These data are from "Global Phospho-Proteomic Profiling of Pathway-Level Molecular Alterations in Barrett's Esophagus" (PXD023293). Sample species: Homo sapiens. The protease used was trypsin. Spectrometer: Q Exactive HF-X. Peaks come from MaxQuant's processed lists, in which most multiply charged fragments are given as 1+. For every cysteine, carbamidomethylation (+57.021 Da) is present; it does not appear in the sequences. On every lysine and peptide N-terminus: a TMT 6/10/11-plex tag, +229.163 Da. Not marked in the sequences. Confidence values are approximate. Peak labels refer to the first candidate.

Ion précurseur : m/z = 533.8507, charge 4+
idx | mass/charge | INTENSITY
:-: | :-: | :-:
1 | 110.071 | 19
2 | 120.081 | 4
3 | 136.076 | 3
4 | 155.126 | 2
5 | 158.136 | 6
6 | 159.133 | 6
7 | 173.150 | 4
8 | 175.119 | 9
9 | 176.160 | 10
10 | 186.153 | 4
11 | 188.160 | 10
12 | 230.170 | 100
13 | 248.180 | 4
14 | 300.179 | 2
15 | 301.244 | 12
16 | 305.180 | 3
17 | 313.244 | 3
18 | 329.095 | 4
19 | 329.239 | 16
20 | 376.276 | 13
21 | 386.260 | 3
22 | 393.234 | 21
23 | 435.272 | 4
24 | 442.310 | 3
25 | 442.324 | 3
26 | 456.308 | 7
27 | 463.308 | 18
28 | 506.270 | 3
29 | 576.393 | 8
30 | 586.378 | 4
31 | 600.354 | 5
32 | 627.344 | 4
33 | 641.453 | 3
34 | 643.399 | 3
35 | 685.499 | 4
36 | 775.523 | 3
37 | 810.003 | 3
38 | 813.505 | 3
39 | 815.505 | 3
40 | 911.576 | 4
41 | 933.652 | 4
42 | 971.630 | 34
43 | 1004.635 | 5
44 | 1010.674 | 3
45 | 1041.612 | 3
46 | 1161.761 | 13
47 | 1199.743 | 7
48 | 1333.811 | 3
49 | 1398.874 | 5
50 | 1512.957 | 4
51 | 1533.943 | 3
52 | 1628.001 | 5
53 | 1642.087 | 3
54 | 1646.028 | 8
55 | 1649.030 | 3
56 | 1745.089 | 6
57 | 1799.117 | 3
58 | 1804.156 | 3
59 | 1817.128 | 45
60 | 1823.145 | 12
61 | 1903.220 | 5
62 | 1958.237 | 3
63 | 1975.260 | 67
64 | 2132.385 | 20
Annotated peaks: y1 at 376.28 | y2 at 463.31 | y3 at 576.39 | y4 at 933.65 | y6 at 1161.76 | y8 at 1333.81 | y10 at 1804.16 | b1 at 329.24 | b2 at 442.32 | b5 at 971.63 | b7 at 1199.74 | b10 3+ at 586.38 | a1 at 301.24 | p at 2132.39 | int. LKGD at 643.40 | tag ion at 230.17
Peptide: VLKGDVEKLSK, 99%
Monoisotopic mass: 2131.3752 Da
Intensity explained: 43%
Bonds covered: 8 of 10
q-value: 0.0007
Protein match: Actin-related protein 2 (ACTR2, P61160)
Residues: 329-339
Protein's organism: Homo sapiens
Measured neutral mass: 2131.374 Da